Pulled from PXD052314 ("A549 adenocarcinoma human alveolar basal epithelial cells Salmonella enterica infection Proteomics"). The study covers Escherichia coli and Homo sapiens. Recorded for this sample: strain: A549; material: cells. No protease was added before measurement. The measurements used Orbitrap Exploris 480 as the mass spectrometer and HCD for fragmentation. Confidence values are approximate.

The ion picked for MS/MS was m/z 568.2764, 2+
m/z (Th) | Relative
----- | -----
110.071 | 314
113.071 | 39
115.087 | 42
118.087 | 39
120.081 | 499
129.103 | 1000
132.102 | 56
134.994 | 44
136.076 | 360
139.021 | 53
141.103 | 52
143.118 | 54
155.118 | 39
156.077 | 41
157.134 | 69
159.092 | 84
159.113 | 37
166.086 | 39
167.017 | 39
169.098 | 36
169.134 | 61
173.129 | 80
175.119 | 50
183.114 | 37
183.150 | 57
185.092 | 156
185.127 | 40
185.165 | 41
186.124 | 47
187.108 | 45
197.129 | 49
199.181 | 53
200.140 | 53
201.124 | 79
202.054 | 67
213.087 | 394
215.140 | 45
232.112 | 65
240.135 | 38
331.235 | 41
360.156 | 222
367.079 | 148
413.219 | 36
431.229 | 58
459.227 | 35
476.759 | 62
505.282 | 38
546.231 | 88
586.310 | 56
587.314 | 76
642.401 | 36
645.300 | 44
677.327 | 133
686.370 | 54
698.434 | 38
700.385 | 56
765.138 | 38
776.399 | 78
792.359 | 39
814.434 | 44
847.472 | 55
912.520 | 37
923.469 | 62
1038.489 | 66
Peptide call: PDFVGDACKAI
Estimated probability: 99%
Also possible: none
Mods: none; Precursor error: +0.3 ppm; Intensity explained: 31%; Backbone bonds with an ion: 7 of 10; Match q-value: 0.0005; Protein: Major vault protein (MVP, Q14764); Position in protein: 565-575; Species: Homo sapiens
Ions assigned: Imm-F at 120.081 | y1 at 132.102 | a2 at 185.092 | y2-H2O at 185.127 | b2 at 213.087 | y3 at 331.235 | b3 at 360.156 | a4 at 431.229 | b4 at 459.227 | y5 at 505.282 | y7 at 677.327 | y8 at 776.399 | y9 at 923.469 | y10 at 1038.489